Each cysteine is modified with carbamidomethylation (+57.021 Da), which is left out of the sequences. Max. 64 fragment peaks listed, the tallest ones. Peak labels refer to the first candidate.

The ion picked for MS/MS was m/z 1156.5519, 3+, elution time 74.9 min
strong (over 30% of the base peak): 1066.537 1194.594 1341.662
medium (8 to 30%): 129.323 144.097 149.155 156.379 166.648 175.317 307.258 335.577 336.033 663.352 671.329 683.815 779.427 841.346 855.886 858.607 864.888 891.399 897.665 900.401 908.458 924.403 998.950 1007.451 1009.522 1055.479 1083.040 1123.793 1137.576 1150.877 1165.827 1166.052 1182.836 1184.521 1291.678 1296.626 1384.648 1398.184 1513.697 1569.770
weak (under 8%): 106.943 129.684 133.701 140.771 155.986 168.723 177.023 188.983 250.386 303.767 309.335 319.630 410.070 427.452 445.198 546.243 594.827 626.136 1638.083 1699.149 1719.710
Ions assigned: [(779.43, "y7"), (908.46, "y8 +E"), (1009.52, "y9 +T"), (1066.54, "y10 +G"), (1137.58, "y11 +A"), (1194.59, "y12 +G"), (1341.66, "y13 +F"), (671.33, "y13^2"), (1569.77, "y15 +DL"), (841.35, "b7"), (1055.48, "b9 +TI"), (1184.52, "b10 +E"), (1384.65, "b12 +SL"), (1513.70, "b13 +E"), (864.89, "b15^2 +NT"), (900.40, "b16^2 +A"), (1007.45, "b18^2 +VD"), (1166.05, "b21^2 +LFG"), (683.82, "b12-H2O^2"), (855.89, "b15-H2O^2"), (891.40, "b16-H2O^2"), (998.95, "b18-NH3^2"), (1150.88, "parent-NH3^3")]
Suggested sequence: HN[+0.9840]QPSEFTIESLENTAVDLFGAGTETTSTTLR
Posterior probability: 60%
Other candidates: HNQ[+0.9840]PSEFTIESLENTAVDLFGAGTETTSTTLR (prob. 35%)
The peaks do not settle the modification site.
Organism: Homo sapiens

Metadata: The sample derives from Homo sapiens. The sample: clinical group: histologically normal; time: adult; material: liver; extract: basic reversed-phase peptide fractionation; method: basic reversed-phase fractionation, LTQ Orbitrap Velos; fraction: 24. Proteins were subjected to digestion with trypsin. The method of fragmentation was HCD.